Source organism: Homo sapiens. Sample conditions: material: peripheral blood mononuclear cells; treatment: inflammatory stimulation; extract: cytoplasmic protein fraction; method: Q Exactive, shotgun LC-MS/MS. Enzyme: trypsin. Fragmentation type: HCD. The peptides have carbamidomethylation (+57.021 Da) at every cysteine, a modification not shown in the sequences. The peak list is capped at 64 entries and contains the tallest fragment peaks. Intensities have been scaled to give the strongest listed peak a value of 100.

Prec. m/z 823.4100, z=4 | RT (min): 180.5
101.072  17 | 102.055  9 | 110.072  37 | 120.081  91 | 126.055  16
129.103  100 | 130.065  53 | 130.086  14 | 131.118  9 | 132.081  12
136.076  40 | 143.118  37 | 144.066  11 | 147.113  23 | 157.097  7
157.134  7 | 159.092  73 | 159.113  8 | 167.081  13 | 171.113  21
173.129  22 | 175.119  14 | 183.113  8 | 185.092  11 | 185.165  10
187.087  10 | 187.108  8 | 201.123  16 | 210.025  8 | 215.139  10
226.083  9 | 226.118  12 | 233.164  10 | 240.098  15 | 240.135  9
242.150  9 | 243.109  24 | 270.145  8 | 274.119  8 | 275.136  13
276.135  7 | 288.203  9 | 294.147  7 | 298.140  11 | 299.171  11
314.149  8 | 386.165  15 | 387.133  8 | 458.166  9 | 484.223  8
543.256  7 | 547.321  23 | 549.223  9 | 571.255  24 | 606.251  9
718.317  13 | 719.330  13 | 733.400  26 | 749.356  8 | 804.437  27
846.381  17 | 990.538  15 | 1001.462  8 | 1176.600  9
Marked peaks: y1 147.113, y5 547.321, y5(3+) 183.113, y6 733.400, y7 804.437, y9 990.538, y10 1176.600, b1 144.066, b3 386.165, b4 549.223, b5 606.251, b6 719.330, b17(2+) 1001.462, y1-18 129.103, y1-17 130.086, b2-18 240.098, internal-GI-28 143.118, internal-SV-28 159.113, internal-GI 171.113, internal-SV 187.108, internal-NQ 243.109, internal-WS 274.119, immonium Q 101.072, immonium E 102.055, immonium H 110.072, immonium F 120.081, immonium Y 136.076, immonium W 159.092
Leading candidate: [Acetyl]-TNQYGILFKQEQAHDDAIWSVAWGTNKK, probability 0.90
Modifications: acetylation on the N-terminus; Elemental formula: C149H220N40O45; Error: -1.4 ppm; Protein: Superkiller complex protein 8 (SKIC8, Q9GZS3); Residues: 2-29; Taxon: Homo sapiens; Measured neutral mass: 3289.611 Da; Residues the ladder does not order: N2-Q3, L7-A17, S20-V21, G24-K27